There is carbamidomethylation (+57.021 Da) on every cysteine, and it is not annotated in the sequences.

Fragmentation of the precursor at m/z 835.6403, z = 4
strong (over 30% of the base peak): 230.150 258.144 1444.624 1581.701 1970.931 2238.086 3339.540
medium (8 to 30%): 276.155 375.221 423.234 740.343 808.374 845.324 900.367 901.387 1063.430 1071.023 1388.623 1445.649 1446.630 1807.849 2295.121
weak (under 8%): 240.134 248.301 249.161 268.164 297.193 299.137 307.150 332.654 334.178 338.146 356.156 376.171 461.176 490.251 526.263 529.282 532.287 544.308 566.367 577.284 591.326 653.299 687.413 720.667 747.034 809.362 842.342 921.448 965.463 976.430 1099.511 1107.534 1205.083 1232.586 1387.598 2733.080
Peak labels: -
Ranked matches: unidentified
Precursor neutral mass: 3338.532 Da

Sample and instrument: Origin (species): Homo sapiens. Conditions of this sample: material: cerebrospinal fluid. The proteins were cleaved with trypsin. Tandem mass spectra were obtained on Q Exactive. Processing: isotope clusters collapsed and converted to charge 1; other peaks left as measured.